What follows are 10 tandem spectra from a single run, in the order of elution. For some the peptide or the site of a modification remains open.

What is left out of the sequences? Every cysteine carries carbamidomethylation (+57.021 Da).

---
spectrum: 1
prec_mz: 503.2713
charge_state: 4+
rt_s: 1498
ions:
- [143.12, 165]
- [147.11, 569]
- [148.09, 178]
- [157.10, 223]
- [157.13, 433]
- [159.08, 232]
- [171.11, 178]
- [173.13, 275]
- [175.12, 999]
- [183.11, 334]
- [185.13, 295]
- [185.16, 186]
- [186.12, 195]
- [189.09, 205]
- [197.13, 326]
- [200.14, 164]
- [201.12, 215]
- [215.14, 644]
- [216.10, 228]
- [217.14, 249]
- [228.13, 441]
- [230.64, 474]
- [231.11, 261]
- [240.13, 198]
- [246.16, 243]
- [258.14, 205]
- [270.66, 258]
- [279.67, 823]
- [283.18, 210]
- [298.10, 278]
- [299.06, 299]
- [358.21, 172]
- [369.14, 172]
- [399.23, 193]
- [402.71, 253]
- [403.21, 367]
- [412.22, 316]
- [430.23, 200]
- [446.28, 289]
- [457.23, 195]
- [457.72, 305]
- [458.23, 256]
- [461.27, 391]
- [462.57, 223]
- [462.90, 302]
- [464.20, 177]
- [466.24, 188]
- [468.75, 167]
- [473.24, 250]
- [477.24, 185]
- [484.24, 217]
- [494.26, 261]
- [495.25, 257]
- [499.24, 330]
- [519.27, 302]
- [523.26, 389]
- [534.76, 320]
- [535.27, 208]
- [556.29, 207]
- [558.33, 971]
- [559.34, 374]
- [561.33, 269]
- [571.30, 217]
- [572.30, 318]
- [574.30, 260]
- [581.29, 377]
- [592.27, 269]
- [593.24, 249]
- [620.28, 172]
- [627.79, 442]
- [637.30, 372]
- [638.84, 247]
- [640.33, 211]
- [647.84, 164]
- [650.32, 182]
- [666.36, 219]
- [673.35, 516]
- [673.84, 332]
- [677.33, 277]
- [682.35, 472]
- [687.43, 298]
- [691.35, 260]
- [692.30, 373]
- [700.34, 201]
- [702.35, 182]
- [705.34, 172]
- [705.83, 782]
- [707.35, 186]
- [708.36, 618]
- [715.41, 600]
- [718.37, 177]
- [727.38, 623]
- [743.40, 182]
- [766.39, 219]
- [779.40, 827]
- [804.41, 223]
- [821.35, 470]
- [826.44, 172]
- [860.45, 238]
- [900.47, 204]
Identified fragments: y1 +K 147.11; y4 +GKE 461.27; y5 +P 558.33; y5²⁺ 279.67; y9 860.45; b2 +TG 159.08; b3 +G 216.10; b9 900.47; b10²⁺ +H 519.27; b13²⁺ +LGS 647.84; b14²⁺ +S 691.35; y2-H2O 258.14; y5-H2O²⁺ 270.66; b13-H2O²⁺ 638.84; b14-H2O²⁺ 682.35; b15-NH3²⁺ 718.37; b16-H2O²⁺ 766.39
Peptide matches:
1. TGGDNKTLLHLGSSAPGKEK, probability 99%

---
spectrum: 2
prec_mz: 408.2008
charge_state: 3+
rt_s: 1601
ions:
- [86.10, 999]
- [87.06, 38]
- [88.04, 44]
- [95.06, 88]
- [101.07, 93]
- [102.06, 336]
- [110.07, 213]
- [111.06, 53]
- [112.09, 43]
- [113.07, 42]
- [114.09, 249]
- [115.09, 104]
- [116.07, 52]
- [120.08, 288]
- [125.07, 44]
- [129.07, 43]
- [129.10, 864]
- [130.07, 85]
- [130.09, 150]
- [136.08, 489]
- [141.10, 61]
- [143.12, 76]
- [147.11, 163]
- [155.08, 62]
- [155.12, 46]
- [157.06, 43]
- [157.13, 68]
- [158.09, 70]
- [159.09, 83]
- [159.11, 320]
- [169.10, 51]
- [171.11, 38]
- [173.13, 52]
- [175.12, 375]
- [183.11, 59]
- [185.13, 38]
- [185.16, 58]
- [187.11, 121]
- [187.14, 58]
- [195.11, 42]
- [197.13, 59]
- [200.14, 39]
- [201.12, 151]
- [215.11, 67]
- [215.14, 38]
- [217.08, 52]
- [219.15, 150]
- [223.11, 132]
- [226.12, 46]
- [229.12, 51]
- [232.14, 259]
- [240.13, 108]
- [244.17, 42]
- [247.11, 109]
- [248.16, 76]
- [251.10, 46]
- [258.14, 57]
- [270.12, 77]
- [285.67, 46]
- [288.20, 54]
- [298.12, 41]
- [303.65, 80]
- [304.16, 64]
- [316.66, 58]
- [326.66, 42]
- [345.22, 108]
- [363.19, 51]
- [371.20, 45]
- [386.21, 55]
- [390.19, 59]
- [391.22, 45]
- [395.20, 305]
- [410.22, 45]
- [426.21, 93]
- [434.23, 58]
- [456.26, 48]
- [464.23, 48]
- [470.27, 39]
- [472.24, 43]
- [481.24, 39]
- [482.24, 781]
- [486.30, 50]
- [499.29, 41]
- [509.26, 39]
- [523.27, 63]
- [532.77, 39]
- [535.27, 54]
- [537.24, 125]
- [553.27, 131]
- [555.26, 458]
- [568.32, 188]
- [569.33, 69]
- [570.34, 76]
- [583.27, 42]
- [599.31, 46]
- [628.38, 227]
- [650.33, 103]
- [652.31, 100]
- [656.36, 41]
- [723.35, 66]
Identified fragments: y1 +R 175.12; y2 +G 232.14; y3 +Y 395.20; y4 +S 482.24; y5 +A 553.27; y6 +P 650.33; y1-NH3 158.09; y2-NH3 215.11; y4-H2O 464.23; y5-H2O 535.27; y6-H2O²⁺ 316.66; b2-H2O 298.12; b3-H2O 426.21; b4-H2O 555.26; b5-H2O 652.31; b5-H2O²⁺ 326.66; b6-H2O 723.35; a1 102.06; imm(R-NH3) 112.09; imm(Y) 136.08; imm(W) 159.09
Peptide matches:
1. EWKEPASYGR, probability 99%

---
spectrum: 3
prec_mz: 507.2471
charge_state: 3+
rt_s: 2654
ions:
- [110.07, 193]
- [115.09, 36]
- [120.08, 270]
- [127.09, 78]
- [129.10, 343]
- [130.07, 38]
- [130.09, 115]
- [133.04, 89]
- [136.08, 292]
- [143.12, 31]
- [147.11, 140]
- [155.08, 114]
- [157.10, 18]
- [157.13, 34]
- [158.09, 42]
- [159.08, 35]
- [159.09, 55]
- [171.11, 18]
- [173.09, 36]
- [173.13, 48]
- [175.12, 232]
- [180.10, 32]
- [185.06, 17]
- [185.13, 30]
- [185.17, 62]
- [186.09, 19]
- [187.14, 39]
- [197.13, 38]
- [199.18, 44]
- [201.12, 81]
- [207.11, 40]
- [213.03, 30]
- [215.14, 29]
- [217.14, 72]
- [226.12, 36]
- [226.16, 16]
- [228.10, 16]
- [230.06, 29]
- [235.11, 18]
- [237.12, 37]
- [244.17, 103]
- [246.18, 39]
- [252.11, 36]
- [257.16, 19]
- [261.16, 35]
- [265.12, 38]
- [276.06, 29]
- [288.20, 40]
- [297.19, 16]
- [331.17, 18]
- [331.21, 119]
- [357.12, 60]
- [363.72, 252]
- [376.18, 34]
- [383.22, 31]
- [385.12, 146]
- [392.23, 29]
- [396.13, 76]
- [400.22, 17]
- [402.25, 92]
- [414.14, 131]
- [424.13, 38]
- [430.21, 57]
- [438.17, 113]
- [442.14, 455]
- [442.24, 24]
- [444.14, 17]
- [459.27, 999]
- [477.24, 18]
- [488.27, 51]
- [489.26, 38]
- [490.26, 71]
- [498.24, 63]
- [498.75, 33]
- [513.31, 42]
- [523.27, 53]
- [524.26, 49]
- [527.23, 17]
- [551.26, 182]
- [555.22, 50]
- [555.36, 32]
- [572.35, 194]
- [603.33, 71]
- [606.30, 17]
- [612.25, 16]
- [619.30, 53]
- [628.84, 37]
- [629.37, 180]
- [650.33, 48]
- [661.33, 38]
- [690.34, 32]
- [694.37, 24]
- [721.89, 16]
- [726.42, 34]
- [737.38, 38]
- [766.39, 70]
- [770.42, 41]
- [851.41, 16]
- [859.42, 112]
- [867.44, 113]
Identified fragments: y1 +R 175.12; y9 859.42; y9²⁺ 430.21; y11²⁺ +TS 524.26; b2 +TG 159.08; b7 661.33; y1-NH3 158.09; b3-H2O 228.10
Peptide matches:
1. TGSVQTSPSSTPGTGR, probability 35%

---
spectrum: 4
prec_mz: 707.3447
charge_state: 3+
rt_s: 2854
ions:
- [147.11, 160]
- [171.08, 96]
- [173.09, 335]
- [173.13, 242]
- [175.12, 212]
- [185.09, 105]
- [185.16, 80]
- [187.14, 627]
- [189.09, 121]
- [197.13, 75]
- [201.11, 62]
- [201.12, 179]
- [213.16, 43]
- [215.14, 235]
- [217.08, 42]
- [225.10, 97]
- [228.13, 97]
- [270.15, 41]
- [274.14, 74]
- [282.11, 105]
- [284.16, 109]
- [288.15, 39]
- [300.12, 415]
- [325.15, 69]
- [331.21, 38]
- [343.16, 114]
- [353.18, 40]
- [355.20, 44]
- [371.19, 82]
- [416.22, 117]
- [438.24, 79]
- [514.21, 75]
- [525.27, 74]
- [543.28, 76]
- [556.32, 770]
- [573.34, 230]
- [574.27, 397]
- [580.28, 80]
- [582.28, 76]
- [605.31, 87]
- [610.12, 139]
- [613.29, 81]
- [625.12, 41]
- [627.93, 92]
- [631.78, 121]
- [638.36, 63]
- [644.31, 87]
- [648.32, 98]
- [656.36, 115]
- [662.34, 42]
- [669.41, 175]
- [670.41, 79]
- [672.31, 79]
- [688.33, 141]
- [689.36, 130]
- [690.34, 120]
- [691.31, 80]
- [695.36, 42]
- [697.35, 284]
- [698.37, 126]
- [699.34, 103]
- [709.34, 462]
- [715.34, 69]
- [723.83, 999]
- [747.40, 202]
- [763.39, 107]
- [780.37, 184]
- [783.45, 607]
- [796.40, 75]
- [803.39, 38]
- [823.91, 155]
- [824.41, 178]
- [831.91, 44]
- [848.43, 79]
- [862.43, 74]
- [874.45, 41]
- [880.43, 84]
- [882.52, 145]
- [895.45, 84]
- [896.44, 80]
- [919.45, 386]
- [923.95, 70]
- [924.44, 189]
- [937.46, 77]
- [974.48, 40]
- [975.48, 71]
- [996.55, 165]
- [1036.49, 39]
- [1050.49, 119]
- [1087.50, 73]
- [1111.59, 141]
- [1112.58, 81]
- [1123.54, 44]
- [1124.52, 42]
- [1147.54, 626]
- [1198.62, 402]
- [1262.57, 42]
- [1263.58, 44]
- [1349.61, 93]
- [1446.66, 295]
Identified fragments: y1 +K 147.11; y6 573.34; y8 +SS 747.40; y9 +D 862.43; y10 +G 919.45; y11 +M 1050.49; y12 +P 1147.54; y12²⁺ 574.27; y13 +D 1262.57; y13²⁺ 631.78; y14 +S 1349.61; y15 +P 1446.66; y15²⁺ 723.83; y16²⁺ +L 780.37; y18²⁺ +LS 880.43; y19²⁺ +S 923.95; y20²⁺ +T 974.48; b2 +TA 173.09; b3 +T 274.14; b4-H2O 343.16; b6-H2O 543.28; b7-H2O 656.36; internal SLS-H2O 270.15; internal PSD-H2O 282.11; internal SLS 288.15; internal PSD 300.12; y13+i 1263.58
Peptide matches:
1. TATSLSLPSDPMGDSSPGSGKK, probability 99%
Further peaks fit a co-eluting peptide: TLSDNVNLPQGVR [z=2] - y1 175.12; b2 215.14; y3 331.21; y5 556.32; y7 783.45; y8 882.52; y9 996.55; y10 1111.59; y11 1198.62

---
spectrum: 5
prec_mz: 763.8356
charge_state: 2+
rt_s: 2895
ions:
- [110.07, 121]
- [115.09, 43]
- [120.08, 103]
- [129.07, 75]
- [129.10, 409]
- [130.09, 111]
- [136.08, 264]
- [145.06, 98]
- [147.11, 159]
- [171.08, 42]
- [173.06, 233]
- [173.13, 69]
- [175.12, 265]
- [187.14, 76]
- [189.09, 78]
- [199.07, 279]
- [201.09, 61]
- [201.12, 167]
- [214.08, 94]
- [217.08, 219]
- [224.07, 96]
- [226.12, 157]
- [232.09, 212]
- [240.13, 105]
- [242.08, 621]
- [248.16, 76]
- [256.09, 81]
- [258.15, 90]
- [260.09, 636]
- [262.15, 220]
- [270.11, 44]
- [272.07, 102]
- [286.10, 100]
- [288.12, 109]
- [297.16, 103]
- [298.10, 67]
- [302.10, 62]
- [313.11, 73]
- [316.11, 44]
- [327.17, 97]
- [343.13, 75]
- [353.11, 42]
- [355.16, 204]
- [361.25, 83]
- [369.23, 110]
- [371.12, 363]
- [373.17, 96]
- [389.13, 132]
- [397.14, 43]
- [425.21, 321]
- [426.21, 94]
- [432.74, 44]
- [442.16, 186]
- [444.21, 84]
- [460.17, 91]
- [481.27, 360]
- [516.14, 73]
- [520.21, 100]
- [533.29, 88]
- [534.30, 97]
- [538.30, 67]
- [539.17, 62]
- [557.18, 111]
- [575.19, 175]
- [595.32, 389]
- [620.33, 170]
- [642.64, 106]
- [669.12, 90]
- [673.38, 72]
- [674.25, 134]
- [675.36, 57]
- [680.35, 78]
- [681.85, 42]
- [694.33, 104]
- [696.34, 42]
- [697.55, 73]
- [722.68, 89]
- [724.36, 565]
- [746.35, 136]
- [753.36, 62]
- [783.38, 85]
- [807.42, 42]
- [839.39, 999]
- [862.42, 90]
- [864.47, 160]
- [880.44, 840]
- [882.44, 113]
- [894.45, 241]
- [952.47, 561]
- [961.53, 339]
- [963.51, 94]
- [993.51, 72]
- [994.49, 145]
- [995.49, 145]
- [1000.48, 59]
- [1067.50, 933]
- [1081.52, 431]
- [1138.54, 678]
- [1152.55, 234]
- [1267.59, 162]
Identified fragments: y1 +R 175.12; y4 +PVY 534.30; y5 +C 694.33; y6 +L 807.42; y7 +S 894.45; y8 +V 993.51; b2-H2O 272.07; b4-H2O 516.14; imm(Y) 136.08
Peptide matches:
1. ECEDVSLCPVYR, probability 90%

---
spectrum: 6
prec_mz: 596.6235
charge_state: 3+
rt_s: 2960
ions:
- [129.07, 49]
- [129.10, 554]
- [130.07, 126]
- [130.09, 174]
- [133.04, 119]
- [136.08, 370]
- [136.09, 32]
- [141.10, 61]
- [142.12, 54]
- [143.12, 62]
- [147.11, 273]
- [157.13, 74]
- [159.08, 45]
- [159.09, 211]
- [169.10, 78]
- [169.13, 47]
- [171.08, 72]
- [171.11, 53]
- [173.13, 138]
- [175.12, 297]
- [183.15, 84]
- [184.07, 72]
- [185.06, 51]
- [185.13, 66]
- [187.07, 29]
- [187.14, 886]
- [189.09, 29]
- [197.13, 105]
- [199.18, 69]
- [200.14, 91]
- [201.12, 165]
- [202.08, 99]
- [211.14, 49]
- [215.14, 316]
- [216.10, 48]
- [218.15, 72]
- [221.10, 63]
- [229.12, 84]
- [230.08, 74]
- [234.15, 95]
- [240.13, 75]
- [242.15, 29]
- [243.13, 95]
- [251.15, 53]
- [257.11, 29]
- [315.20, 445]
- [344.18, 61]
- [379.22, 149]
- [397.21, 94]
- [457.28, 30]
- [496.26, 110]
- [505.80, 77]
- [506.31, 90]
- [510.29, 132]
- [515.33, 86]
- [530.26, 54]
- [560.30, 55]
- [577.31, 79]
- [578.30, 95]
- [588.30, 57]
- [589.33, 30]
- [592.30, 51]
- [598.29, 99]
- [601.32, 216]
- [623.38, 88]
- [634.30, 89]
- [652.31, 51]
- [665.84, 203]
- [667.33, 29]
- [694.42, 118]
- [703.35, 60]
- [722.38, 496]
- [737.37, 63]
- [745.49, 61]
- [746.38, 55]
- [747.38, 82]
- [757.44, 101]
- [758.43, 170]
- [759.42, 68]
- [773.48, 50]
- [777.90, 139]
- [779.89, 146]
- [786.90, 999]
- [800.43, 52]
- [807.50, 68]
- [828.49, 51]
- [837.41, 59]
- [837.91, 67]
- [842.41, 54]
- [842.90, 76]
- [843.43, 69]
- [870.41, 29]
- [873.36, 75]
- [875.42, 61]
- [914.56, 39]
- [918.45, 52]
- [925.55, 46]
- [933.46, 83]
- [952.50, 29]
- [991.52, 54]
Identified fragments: y1 +K 147.11; y2 +A 218.15; y3 +P 315.20; y5 +SL 515.33; y7 +GW 758.43; y8 +C 918.45; y13²⁺ 722.38; y14²⁺ +D 779.89; y15²⁺ +D 837.41; b2 +ND 230.08; b8 870.41; y1-H2O 129.10; y1-NH3 130.09; y2-H2O 200.14; y2-NH3 201.12; a2 202.08; a8 842.41; imm(C(cam)) 133.04; imm(W) 159.09; y15²⁺+i 837.91
Peptide matches:
1. NDDGRLQACGWSLPAK, probability 99%

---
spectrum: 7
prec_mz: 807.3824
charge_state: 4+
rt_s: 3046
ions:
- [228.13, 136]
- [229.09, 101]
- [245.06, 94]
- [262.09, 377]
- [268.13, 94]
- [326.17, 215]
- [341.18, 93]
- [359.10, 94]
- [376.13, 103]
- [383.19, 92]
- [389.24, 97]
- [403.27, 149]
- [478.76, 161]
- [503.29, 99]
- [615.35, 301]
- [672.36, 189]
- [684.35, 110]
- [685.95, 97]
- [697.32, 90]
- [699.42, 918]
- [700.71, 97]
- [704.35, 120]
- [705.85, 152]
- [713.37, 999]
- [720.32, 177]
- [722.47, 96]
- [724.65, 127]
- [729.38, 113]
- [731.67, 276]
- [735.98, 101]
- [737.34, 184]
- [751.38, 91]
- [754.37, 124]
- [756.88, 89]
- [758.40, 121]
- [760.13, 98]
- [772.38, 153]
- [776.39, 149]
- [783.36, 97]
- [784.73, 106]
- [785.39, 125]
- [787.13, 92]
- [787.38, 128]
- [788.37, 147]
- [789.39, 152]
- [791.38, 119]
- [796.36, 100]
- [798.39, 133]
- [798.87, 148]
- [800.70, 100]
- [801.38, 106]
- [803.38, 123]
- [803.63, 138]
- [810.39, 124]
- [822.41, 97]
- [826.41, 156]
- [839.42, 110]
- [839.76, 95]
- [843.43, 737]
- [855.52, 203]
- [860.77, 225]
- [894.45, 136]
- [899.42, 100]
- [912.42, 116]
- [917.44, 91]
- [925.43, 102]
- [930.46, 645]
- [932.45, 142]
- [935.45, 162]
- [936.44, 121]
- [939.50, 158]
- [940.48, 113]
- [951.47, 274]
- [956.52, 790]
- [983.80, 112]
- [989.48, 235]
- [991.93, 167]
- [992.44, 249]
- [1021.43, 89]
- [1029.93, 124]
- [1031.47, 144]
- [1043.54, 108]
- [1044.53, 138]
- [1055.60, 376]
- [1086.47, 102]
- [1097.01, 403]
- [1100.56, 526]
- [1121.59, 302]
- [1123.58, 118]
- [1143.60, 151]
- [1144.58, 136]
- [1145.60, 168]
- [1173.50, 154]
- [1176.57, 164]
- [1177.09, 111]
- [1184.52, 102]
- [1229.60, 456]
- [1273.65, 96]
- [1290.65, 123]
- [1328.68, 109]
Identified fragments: y3 +KQK 403.27; y5 +PD 615.35; y6 +N 729.38; y7 +N 843.43; y8 +I 956.52; y8²⁺ 478.76; y9 +V 1055.60; y21²⁺ 1176.57; y21³⁺ 784.73; y22³⁺ +L 822.41; y23²⁺ +D 1290.65; y23³⁺ 860.77; b2 +M[+15.9949]N 262.09; b3 +N 376.13; b19²⁺ 1029.93; b20²⁺ +L 1086.47; y7-NH3 826.41; y8-NH3 939.50; y21-CH4SO²⁺ 1144.58; b2-NH3 245.06; b3-NH3 359.10; b19-NH3²⁺ 1021.43; prec-CH4SO⁴⁺ 791.38; internal GGN 229.09; internal PDK 341.18
Peptide matches:
1. M[+15.9949]NNGDVDLTSDRYSM[+15.9949]VGGNLVINNPDKQK, probability 90%

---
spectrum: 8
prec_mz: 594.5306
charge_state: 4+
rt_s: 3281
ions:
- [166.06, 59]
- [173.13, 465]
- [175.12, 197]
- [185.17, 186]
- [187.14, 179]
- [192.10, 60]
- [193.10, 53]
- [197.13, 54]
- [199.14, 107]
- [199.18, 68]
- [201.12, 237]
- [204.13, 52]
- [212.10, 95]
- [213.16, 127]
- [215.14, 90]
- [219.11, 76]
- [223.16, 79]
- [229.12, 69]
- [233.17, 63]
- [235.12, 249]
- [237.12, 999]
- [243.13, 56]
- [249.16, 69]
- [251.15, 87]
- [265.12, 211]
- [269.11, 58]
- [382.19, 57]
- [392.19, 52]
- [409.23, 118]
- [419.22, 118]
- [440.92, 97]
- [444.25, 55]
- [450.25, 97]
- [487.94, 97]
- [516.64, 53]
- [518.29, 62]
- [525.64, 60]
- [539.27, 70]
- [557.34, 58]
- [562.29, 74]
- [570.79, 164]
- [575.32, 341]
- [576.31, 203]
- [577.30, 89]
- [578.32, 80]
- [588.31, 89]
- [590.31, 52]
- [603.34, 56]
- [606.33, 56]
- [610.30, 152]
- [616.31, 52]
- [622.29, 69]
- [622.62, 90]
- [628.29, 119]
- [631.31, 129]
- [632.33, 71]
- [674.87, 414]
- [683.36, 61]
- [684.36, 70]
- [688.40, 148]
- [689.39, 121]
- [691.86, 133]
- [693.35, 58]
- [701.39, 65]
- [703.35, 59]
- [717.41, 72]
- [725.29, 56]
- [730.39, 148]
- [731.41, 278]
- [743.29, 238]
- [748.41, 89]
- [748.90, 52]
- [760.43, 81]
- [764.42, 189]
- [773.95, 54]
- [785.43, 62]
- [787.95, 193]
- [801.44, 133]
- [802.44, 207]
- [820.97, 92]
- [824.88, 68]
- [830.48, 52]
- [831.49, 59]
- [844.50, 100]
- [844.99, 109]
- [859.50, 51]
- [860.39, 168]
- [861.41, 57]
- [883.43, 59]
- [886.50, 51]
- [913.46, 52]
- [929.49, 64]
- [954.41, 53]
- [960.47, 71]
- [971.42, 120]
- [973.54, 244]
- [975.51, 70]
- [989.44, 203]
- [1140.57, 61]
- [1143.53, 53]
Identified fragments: y5 631.31; y6 +V 730.39; y8 +QA 929.49; y10 +PN 1140.57; y10²⁺ 570.79; y14²⁺ 824.88; y16³⁺ +PH 628.29; b2 +TY 265.12; y2-NH3 201.12; y10-NH3²⁺ 562.29; a2 237.12
Peptide matches:
1. TYIDPHTYEDPNQAVHEFAK, probability 90%

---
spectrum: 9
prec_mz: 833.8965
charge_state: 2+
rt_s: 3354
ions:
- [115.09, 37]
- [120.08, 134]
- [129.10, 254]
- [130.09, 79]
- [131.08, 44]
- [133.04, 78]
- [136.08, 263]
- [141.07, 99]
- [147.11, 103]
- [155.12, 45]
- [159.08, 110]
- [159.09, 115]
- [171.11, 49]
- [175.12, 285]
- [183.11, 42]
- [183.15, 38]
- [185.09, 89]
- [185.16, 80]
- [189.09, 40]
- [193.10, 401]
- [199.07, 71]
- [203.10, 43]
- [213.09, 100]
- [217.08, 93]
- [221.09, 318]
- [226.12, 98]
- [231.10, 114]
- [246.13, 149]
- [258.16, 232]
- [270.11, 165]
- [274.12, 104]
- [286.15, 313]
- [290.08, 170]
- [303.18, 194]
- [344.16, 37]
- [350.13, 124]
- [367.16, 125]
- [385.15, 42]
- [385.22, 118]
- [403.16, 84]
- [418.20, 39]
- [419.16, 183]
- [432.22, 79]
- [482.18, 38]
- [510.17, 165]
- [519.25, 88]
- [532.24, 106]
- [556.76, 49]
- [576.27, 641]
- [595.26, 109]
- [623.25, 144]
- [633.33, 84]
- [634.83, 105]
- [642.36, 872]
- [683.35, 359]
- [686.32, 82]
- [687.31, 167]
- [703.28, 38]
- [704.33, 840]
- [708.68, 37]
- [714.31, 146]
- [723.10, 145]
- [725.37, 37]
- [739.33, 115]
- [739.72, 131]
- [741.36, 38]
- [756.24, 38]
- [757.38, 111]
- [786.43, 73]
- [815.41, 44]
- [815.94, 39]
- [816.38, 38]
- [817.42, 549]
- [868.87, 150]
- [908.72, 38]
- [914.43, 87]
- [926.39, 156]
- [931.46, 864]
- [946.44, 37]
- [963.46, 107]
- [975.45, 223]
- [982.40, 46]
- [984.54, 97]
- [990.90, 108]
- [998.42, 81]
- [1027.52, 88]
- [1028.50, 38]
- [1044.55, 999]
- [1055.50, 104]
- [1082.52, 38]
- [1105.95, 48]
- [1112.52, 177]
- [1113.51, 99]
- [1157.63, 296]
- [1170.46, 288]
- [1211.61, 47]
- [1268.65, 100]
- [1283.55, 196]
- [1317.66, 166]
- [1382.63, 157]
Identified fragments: y1 +R 175.12; y2 +Q 303.18; y3 +E 432.22; y4 +S 519.25; y5 +G 576.27; y6 +Q 704.33; y7 +I 817.42; y8 +N 931.46; y9 +L 1044.55; y10 +I 1157.63; y11 +C 1317.66; b2 +GY 221.09; b3 +E 350.13; b4 +C 510.17; b5 +I 623.25; b8 +LNI 963.46; y2-NH3 286.15; y6-H2O 686.32; y6-NH3 687.31; y8-NH3 914.43; y9-NH3 1027.52; b8-NH3 946.44; a2 193.10; a5 595.26; internal SE-CO 189.09; internal SE-H2O 199.07; internal SE 217.08; internal CI-CO 246.13; internal CI 274.12; internal EC 290.08; internal ECI-H2O 385.15; internal ECI 403.16; imm(C(cam)) 133.04; imm(Y) 136.08
Peptide matches:
1. GYECILNIQGSEQR, probability 99%

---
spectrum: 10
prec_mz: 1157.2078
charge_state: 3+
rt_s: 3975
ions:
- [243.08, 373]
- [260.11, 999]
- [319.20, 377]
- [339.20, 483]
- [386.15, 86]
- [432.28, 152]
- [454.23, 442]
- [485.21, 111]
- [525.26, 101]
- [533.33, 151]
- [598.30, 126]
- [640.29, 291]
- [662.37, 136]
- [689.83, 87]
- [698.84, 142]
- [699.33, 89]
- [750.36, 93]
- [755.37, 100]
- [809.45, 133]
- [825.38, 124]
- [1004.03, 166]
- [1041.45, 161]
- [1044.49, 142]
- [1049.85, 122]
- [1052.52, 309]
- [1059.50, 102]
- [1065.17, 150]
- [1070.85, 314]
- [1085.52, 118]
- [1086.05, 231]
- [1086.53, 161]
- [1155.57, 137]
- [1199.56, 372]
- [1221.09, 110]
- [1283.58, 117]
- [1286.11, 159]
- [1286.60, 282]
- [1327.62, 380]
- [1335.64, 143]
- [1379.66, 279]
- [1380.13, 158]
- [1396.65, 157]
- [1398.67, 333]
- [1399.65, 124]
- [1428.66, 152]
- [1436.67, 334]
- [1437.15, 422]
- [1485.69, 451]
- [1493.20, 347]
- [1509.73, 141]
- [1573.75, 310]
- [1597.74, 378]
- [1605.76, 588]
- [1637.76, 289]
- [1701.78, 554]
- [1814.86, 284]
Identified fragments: y3 +TAK 319.20; y4 +L 432.28; y5 +T 533.33; y6 +E 662.37; y7 +F 809.45; y9 +NE 1052.52; y10 +M[+15.9949] 1199.56; y11 +Q 1327.62; y12 +A 1398.67; y13 +S 1485.69; y15 +SE 1701.78; y16 +I 1814.86; y19²⁺ +NKI 1085.52; y23²⁺ 1286.11; y26²⁺ +DAD 1436.67; y27²⁺ +I 1493.20; y29²⁺ +PQ 1605.76; y29³⁺ 1070.85; b2 +VC 260.11; b4 +PQ 485.21; b5 +I 598.30; b15-H2O 1637.76; internal PQI 339.20; internal CPQ 386.15; internal PQID 454.23; internal PQIDA 525.26; internal PQIDAD 640.29; y23²⁺+i 1286.60
Peptide matches:
1. VCPQIDADNATDNKIISESAQM[+15.9949]NEFETLTAK, probability 99%

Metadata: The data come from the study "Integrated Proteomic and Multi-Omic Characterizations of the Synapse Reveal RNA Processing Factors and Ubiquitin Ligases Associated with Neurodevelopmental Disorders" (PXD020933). Species listed for the study: Homo sapiens and Mus musculus. Sample conditions: strain: hiPSC-derived induced neurons; material: induced neurons; time: 3 weeks; extract: postsynaptic density fraction. Enzyme: trypsin. Instrument = Q Exactive; fragmentation = HCD.